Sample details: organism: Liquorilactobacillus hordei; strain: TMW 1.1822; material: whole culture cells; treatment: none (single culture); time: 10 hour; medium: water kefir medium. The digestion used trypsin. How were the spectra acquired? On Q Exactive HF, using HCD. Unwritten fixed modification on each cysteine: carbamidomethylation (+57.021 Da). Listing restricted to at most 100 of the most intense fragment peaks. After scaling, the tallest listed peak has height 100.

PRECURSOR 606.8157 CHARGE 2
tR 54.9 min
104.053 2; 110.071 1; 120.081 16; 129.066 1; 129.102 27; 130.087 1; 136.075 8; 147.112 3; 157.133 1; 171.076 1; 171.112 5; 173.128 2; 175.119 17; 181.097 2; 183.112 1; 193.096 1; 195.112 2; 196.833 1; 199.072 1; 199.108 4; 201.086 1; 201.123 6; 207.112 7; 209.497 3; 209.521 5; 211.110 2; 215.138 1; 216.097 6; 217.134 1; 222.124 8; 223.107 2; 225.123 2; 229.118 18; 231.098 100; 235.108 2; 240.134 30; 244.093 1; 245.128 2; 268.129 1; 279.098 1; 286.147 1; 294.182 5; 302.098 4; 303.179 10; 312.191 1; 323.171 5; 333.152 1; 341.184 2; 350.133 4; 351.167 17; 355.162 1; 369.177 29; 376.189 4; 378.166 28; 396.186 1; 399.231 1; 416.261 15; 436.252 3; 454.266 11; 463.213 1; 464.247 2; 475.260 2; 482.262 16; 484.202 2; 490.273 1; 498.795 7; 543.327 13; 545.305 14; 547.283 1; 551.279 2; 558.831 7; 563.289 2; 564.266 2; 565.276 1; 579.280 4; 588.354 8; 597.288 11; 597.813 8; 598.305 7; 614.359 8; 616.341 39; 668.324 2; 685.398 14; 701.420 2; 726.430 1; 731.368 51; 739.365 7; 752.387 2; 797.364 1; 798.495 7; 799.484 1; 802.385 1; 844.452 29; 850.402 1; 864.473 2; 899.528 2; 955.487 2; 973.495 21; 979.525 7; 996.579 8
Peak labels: 175.119 y1, 201.086 AE internal, 201.123 LD-CO internal, 222.124 b2-H2O, 223.107 b2-NH3, 229.118 LD internal, 240.134 b2, 303.179 y2, 341.184 a3, 351.167 b3-H2O, 369.177 b3, 399.231 y3-NH3, 416.261 y3, 454.266 a4, 464.247 b4-H2O, 482.262 b4, 545.305 y4, 579.280 b5-H2O, 597.288 b5, 597.813 parent-H2O 2+, 598.305 parent-NH3 2+, 616.341 y5, 668.324 b6, 731.368 y6, 797.364 b7, 844.452 y7, 955.487 y8-H2O, 973.495 y8
Best hit: [-17.0265]-QKELDAELQR 99%
PTMs: cyclisation to pyroglutamate on the N-terminus; Chemical formula: C51H85N15O19; Monoisotopic mass: 1211.6146 Da; Share of listed intensity explained: 49%; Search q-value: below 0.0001; Protein match: Threonine--tRNA ligase (thrS, A0A3Q8C9X4); Precursor neutral mass: 1211.617 Da
Looks chimeric with: TNPTLAAPGTIR (2+), giving 216.097 b2, 543.327 y5, 614.359 y6, 685.398 y7, 899.528 y9, 996.579 y10